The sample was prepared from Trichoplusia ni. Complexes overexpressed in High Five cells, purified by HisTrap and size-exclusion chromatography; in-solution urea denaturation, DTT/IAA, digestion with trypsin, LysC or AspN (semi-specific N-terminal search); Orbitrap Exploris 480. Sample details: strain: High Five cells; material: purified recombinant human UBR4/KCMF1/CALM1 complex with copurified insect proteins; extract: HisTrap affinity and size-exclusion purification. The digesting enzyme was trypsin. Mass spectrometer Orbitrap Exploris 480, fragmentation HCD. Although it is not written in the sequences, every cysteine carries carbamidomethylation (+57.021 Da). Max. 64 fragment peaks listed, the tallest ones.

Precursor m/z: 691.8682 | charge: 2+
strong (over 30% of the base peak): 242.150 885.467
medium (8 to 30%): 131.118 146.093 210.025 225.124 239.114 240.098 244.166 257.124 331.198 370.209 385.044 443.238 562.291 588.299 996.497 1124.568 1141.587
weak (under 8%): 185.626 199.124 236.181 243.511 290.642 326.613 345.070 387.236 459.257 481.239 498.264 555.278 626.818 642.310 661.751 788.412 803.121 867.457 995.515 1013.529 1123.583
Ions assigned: y8 = 885.467 | b2 = 242.150 | int. QQ = 257.124 | y10 = 1141.587 | y9-17 = 996.497 | b3 = 370.209 | y5 = 588.299 | y10-17 = 1124.568 | b2-17 = 225.124 | y3 = 331.198 | y10-18^2 = 562.291 | y2 = 244.166 | y8^2 = 443.238 | y9 = 1013.529 | int. PSIEQS = 642.310 | b4 = 498.264 | int. PSIEQ = 555.278 | y11-17^2 = 626.818 | y10-18 = 1123.583 | y4 = 459.257 | y9-18 = 995.515 | y7 = 788.412 | y8-18 = 867.457 | b4-17 = 481.239
Hits:
* LQQQPSIEQSPK (prob. 99%)
Modifications: none
Calculated monoisotopic mass: 1381.7201 Da
Matched intensity: 75%
Backbone bonds with an ion: 8 of 11
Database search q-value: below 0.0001
Taxon: Trichoplusia ni
Order not fixed by the main ion series: L1-Q2, S6-I7, P11-K12